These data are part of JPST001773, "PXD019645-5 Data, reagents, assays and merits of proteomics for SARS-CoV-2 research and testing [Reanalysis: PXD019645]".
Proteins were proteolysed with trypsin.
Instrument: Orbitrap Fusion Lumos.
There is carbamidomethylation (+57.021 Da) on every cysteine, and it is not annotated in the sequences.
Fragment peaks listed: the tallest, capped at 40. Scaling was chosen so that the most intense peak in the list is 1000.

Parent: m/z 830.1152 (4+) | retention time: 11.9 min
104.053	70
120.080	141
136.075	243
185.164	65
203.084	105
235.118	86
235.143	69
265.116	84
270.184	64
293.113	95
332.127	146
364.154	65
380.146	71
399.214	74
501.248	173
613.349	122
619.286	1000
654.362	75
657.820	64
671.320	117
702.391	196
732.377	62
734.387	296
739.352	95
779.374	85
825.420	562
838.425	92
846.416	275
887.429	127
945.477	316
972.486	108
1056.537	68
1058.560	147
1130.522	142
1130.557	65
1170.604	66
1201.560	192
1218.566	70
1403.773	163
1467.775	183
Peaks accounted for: 399.214 (y3), 613.349 (y5), 825.420 (y7), 972.486 (y8), 1218.566 (y10), 779.374 (b8), 1201.560 (y10-NH3), 380.146 (internal-TYD), 104.053 (Imm-M), 120.080 (Imm-F), 136.075 (Imm-Y)
Match: ASDPHLGTPSPEDCELETYDMFPDTIHSR (prob. 60%)
Precursor neutral mass: 3316.432 Da